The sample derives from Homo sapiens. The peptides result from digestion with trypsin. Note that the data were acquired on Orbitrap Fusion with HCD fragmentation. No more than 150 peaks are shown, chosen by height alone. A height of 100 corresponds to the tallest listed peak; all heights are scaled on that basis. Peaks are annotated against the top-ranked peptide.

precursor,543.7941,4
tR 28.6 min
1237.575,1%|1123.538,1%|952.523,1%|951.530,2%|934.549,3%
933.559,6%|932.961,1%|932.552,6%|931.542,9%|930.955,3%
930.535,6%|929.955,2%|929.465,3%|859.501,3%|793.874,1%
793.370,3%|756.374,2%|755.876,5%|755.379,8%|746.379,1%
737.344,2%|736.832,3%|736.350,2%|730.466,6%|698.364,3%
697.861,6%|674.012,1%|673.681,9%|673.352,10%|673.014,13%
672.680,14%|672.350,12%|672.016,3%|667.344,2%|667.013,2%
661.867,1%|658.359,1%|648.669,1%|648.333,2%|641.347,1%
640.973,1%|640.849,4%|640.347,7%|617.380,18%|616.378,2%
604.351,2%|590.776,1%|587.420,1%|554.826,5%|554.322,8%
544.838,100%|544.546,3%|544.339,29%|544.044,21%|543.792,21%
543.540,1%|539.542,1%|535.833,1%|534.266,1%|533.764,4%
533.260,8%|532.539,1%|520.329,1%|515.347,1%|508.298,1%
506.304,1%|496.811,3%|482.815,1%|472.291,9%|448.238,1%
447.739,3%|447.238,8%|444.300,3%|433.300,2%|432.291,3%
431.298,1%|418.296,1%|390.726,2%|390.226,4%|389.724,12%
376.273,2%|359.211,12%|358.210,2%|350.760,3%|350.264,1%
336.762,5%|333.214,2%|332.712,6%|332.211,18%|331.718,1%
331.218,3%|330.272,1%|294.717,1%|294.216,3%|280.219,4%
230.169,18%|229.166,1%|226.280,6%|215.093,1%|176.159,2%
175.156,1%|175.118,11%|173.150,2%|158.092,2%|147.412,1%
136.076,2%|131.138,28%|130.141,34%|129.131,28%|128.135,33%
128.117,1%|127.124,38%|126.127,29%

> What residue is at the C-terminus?
R, that is, arginine.

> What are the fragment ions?
175.12 (y1), 332.21 (y3++), 389.72 (y4++), 447.24 (y5++), 533.26 (y7++), 590.78 (y8++), 736.83 (y10++), 793.37 (y11++), 587.42 (b1), 294.22 (b1++), 350.76 (b2++), 432.29 (b3++), 496.81 (b4++), 554.32 (b5++), 640.35 (b7++), 697.86 (b8++), 755.38 (b9++), 158.09 (y1-NH3), 515.35 (y2-NH3), 539.54 (prec-NH3++++), 543.79 (prec++++), 136.08 (Imm-Y), 230.17 (tag ion), 126.13 (tag reporter), 127.12 (tag reporter), 128.14 (tag reporter), 129.13 (tag reporter), 130.14 (tag reporter), 131.14 (tag reporter), 294.72 (b1++ isotope), 332.71 (y3++ isotope), 333.21 (y3++ 2nd isotope), 390.23 (y4++ isotope), 390.73 (y4++ 2nd isotope), 447.74 (y5++ isotope), 448.24 (y5++ 2nd isotope), 533.76 (y7++ isotope), 534.27 (y7++ 2nd isotope), 544.04 (prec++++ isotope), 554.83 (b5++ isotope), 640.85 (b7++ isotope), 641.35 (b7++ 2nd isotope), 698.36 (b8++ isotope), 755.88 (b9++ isotope), 756.37 (b9++ 2nd isotope), 793.87 (y11++ isotope)

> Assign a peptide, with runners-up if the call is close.
[+229.1629]-K[+229.1629]IYEDGDDDMK[+229.1629]R (99%)